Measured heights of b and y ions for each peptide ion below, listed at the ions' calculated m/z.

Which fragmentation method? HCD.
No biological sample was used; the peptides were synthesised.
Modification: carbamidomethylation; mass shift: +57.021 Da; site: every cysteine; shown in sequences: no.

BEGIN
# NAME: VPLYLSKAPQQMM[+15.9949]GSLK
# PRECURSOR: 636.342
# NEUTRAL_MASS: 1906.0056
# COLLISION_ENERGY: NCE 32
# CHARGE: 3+
m/z  intensité  attribution
147.113  331  y1
197.128  429  b2
260.197  111  y2
310.213  134  b3
347.229  36  y3
404.250  66  y4
473.276  66  b4
518.252  336  y9 2+
553.770  78  y10 2+
617.818  157  y11 2+
661.334  457  y12 2+
682.326  109  y6
717.876  400  y13 2+
799.407  999  y14 2+
810.385  143  y7
855.950  461  y15 2+
938.443  48  y8
1035.496  787  y9
1106.533  304  y10
1234.628  52  y11
1321.660  64  y12
END

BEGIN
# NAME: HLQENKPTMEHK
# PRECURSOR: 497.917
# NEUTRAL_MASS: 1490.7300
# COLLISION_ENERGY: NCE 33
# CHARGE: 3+
m/z  intensité  attribution
147.113  217  y1
251.150  675  b2
284.172  306  y2
371.681  426  y6 2+
379.209  178  b3
413.214  45  y3
424.225  37  b7 2+
435.729  42  y7 2+
492.750  36  y8 2+
508.251  305  b4
544.255  111  y4
604.790  137  b10 2+
621.301  99  y10 2+
622.294  258  b5
645.302  218  y5
673.320  136  b11 2+
677.843  118  y11 2+
742.355  999  y6
750.389  200  b6
984.493  29  y8
1079.530  32  b9
1113.536  47  y9
1208.573  26  b10
END

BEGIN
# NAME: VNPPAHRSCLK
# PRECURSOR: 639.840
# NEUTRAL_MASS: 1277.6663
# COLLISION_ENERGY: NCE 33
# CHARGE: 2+
m/z  intensité  attribution
214.119  107  b2
484.758  138  y8 2+
533.285  999  y9 2+
590.306  75  y10 2+
800.420  18  y6
871.457  22  y7
968.509  123  y8
1065.562  129  y9
END

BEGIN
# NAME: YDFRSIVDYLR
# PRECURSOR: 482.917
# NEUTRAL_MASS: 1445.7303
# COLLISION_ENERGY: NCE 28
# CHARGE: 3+
m/z  intensité  attribution
175.119  60  y1
226.137  14  y3 2+
279.098  130  b2
283.650  13  y4 2+
288.203  72  y2
291.637  9  b4 2+
333.184  51  y5 2+
335.153  27  b5 2+
391.695  34  b6 2+
441.229  10  b7 2+
451.266  298  y3
498.743  15  b8 2+
511.293  51  y8 2+
566.293  649  y4
582.267  16  b4
584.827  902  y9 2+
642.341  999  y10 2+
665.362  298  y5
669.299  91  b5
778.446  6  y6
782.383  235  b6
865.478  18  y7
881.452  20  b7
996.479  19  b8
END

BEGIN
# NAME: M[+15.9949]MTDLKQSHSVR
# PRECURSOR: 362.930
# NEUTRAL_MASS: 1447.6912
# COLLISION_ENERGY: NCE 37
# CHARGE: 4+
m/z  intensité  attribution
175.119  888  y1
249.643  213  y4 2+
274.187  258  y2
279.083  120  b2
293.159  136  y5 2+
318.854  31  y8 3+
357.188  27  y6 2+
361.219  999  y3
380.131  18  b3
421.236  311  y7 2+
477.778  72  y8 2+
495.158  36  b4
498.278  443  y4
535.291  40  y9 2+
585.310  920  y5
713.369  722  y6
841.464  121  y7
END

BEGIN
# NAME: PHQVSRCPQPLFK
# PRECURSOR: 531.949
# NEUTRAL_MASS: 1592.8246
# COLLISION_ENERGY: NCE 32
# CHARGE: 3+
m/z  intensité  attribution
147.113  482  y1
235.119  935  b2
294.181  427  y2
363.178  137  b3
407.265  20  y3
433.208  44  b7 2+
481.735  34  b8 2+
504.318  223  y4
545.764  730  b9 2+
566.800  123  y9 2+
594.291  144  b10 2+
616.334  333  y10 2+
650.833  182  b11 2+
680.364  999  y11 2+
724.367  50  b12 2+
729.429  57  y6
748.893  410  y12 2+
865.410  29  b7
889.460  32  y7
1090.521  63  b9
1132.593  27  y9
END

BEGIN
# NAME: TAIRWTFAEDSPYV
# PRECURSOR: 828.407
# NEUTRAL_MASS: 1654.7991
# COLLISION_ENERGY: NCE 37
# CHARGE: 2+
m/z  intensité  attribution
173.092  89  b2
281.150  348  y2
286.176  95  b3
378.202  424  y3
442.277  210  b4
729.404  187  b6
876.473  189  b7
947.510  290  b8
1076.552  231  b9
1191.579  999  b10
1278.611  310  b11
END

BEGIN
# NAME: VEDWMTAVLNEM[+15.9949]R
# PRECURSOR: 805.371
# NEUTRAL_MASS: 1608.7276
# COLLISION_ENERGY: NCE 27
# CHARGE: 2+
m/z  intensité  attribution
175.119  49  y1
229.118  200  b2
322.154  68  y2
344.145  418  b3
451.197  89  y3
530.225  232  b4
565.240  431  y4
633.802  43  y10 2+
661.265  195  b5
678.324  684  y5
755.837  10  y12 2+
762.313  69  b6
777.392  570  y6
833.350  168  b7
848.429  594  y7
932.418  116  b8
949.477  999  y8
1045.502  35  b9
1080.518  587  y9
1266.597  87  y10
1288.588  27  b11
1381.624  131  y11
END

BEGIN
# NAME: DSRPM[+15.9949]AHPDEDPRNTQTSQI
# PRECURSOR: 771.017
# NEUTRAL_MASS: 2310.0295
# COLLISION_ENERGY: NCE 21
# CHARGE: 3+
m/z  intensité  attribution
132.102  30  y1
260.160  98  y2
347.193  65  y3
406.179  69  b7 2+
512.219  41  b9 2+
576.741  73  b10 2+
634.254  999  b11 2+
750.850  222  y13 2+
811.352  114  b7
932.406  94  b16 2+
976.942  34  y17 2+
982.929  95  b17 2+
1026.445  183  b18 2+
1044.543  367  y9
1090.475  49  b19 2+
END

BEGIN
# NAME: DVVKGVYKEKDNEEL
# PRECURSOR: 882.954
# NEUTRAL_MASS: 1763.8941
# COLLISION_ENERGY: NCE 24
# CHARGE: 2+
m/z  intensité  attribution
132.102  11  y1
215.103  173  b2
261.145  21  y2
314.171  142  b3
390.187  13  y3
442.266  44  b4
499.287  75  b5
504.230  88  y4
573.830  21  b10 2+
598.356  171  b6
619.257  24  y5
631.343  15  b11 2+
662.325  35  y11 2+
688.364  80  b12 2+
726.372  272  y12 2+
747.352  75  y6
752.886  441  b13 2+
761.419  68  b7
775.907  222  y13 2+
817.407  999  b14 2+
825.441  128  y14 2+
876.395  100  y7
889.514  72  b8
1004.490  82  y8
1018.557  49  b9
1146.652  82  b10
1167.553  150  y9
1261.679  107  b11
1266.621  43  y10
1323.643  284  y11
1375.722  18  b12
1451.738  55  y12
END